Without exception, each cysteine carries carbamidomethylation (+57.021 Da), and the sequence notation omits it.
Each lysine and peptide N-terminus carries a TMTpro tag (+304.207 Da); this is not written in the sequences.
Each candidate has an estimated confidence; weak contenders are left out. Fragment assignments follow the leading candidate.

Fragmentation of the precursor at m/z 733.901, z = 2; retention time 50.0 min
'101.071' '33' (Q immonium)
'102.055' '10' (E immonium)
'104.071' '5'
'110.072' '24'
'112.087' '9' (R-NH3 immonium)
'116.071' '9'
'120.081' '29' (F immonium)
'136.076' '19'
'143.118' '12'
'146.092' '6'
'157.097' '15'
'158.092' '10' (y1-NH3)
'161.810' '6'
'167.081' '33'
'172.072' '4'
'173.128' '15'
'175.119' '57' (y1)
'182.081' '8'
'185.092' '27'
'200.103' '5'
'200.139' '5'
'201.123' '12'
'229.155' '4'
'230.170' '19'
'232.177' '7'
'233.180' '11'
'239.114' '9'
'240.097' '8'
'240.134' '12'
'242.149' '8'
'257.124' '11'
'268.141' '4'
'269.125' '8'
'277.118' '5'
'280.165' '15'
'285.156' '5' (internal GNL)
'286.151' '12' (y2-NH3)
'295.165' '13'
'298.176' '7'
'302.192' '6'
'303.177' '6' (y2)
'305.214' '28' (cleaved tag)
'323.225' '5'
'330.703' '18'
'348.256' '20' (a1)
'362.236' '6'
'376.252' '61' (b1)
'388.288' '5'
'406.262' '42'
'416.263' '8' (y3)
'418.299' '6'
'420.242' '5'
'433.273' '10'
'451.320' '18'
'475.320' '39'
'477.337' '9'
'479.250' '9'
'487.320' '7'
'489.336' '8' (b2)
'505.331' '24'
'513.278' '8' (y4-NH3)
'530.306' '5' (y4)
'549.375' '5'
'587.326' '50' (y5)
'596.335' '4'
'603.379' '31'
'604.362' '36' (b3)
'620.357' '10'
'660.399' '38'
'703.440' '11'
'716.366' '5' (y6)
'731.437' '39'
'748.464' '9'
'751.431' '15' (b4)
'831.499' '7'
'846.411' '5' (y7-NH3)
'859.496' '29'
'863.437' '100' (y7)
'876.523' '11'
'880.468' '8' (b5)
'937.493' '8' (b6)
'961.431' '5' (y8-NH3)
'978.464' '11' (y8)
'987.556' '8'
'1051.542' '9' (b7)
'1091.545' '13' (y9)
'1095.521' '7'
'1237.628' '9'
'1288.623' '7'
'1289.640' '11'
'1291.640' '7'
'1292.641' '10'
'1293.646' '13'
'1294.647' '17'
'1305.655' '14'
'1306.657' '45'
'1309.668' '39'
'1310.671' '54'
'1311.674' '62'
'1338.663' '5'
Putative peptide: ALDFEGNLQR
Estimated confidence: 99%
Mods: only the fixed ones | Formula: C58[13C]7H104N16[15N]2O20 | Calculated monoisotopic mass: 1465.7850 Da | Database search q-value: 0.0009 | Organism: Homo sapiens | Observed mass: 1465.787 Da | Peptide ends: one end was not made by the enzyme | Residues whose order the peaks leave open: none

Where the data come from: The sample originates from Homo sapiens. Sample conditions: strain: PC3; fraction: 7. Cleavage enzyme: trypsin. Fragmentation was carried out by HCD, with Q Exactive as the instrument.